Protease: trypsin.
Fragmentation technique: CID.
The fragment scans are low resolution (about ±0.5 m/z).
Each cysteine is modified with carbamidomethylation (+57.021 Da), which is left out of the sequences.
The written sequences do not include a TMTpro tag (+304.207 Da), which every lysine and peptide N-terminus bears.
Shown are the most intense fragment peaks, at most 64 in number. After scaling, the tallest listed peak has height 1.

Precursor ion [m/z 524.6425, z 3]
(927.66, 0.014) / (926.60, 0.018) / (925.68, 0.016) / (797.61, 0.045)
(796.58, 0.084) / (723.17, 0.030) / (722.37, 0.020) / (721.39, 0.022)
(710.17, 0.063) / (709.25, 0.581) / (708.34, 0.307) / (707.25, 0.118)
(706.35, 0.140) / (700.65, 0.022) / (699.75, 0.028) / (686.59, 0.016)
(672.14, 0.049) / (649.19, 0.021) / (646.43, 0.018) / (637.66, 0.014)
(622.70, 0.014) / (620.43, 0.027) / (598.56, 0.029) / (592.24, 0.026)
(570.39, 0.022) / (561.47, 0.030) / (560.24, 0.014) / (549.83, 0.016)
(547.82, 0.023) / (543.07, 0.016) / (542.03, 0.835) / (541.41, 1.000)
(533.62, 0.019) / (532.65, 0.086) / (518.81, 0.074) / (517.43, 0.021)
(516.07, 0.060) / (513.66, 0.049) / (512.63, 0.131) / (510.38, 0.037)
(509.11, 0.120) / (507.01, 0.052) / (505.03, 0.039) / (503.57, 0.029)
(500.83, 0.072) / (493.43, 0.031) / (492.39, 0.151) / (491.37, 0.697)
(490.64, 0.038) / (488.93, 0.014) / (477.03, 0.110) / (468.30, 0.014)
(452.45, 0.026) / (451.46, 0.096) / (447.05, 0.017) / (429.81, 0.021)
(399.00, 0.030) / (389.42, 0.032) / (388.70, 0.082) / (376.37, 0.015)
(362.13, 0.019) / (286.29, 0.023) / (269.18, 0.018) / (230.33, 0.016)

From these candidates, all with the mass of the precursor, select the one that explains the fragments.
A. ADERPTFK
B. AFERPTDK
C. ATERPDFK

(A)

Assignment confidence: firm
Marked peaks: b(4)(2+) 388.70, y(4)(2+) 399.00, y(1) 451.46, y(1) 13C 452.45, y(5)(2+) 477.03, b(2) 491.37, b(2) 13C 492.39, y(6)-H2O(2+) 532.65, y(6)(2+) 541.41, b(7)(2+) 561.47, y(2) 598.56, b(3) 620.43, y(4) 796.58, y(4) 13C 797.61